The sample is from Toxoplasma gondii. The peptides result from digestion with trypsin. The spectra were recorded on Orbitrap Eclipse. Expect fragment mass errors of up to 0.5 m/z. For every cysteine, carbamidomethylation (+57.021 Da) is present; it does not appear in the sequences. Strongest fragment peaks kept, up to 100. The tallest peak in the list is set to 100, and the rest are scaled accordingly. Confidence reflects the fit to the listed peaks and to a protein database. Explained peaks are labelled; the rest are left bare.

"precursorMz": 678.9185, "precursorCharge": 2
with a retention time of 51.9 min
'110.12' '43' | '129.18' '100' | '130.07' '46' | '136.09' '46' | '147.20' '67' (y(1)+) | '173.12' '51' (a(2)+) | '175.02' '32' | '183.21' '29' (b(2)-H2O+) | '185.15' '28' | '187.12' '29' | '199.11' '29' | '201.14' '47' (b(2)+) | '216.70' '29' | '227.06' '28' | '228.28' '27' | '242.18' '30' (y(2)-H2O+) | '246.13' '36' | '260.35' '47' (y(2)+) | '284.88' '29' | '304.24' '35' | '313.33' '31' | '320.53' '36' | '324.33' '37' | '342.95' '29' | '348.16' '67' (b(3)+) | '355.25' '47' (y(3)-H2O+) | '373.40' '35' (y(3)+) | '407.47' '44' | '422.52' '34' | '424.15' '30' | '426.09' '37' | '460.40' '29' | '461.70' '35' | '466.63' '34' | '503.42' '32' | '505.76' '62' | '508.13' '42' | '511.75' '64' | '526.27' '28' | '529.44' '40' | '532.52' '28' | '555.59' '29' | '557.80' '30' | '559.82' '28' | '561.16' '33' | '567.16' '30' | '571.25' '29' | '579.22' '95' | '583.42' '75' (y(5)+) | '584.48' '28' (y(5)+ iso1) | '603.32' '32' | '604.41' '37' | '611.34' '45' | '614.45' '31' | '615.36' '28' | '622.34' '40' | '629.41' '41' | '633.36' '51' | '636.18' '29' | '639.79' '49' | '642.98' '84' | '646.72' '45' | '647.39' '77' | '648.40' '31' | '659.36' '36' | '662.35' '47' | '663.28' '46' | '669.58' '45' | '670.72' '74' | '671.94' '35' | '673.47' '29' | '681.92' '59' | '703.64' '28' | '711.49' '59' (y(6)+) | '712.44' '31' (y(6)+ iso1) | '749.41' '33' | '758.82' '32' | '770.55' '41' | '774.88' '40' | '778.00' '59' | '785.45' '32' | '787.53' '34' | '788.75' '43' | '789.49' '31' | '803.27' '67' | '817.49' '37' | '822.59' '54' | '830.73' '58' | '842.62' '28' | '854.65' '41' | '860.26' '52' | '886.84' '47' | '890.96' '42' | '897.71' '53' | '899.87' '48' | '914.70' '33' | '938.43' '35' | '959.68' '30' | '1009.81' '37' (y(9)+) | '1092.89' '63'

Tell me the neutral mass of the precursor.
Mass (neutral) 1355.822 Da, computed as (m/z − 1.00728) × 2.

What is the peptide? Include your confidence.
TVM[+15.9949]ANLKPLILK (very high)

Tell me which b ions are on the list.
b2 and b3.